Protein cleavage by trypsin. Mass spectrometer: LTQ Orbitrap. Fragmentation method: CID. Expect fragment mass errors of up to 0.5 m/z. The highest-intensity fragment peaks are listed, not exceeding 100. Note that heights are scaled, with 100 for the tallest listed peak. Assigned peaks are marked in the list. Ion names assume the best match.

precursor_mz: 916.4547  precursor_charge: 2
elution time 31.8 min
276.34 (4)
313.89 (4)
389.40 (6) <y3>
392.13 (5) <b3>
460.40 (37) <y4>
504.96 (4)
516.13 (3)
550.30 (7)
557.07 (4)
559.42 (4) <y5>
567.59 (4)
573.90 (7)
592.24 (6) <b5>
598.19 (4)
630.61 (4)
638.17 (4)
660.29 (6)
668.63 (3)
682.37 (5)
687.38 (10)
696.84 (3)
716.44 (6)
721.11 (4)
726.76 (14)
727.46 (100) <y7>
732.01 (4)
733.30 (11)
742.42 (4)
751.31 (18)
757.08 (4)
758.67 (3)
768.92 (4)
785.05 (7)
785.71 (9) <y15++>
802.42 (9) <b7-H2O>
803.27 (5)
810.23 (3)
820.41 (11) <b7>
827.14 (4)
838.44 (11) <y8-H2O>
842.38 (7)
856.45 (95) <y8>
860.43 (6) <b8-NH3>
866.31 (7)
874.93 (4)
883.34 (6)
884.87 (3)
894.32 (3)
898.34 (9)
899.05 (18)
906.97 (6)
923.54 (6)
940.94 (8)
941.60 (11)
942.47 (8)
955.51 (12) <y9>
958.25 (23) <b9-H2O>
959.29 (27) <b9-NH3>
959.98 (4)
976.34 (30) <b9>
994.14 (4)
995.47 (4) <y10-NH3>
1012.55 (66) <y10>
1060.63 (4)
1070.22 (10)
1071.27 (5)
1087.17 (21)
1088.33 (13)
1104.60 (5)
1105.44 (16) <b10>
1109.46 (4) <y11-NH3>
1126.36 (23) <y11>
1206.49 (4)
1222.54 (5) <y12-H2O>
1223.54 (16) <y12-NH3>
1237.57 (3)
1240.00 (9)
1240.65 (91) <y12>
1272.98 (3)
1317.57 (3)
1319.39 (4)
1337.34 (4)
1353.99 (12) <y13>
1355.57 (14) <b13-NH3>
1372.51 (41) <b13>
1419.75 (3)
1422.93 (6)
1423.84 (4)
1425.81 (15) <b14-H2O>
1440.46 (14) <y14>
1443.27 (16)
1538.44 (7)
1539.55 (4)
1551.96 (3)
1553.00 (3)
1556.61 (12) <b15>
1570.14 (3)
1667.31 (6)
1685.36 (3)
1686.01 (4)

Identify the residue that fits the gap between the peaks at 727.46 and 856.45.
They sit 128.99 apart, and that matches glutamate (E) (residue mass 129.04).

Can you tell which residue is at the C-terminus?
Residue: lysine (K).

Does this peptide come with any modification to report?
No modification to report.

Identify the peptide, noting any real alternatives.
MMESINNGVEPAVALEK
Chance of being right: 0.99

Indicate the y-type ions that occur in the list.
y3, y4, y5, y7, y8, y9, y10, y11, y12, y13, y14 and y15.

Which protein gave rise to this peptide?
Iron-sulfur cluster assembly scaffold protein (FXB42_11935, A0A5D0WL89, Acetobacterium wieringae), residues 194 to 210; number of other genes with the same peptide: 1.

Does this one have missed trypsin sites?
Count: 0.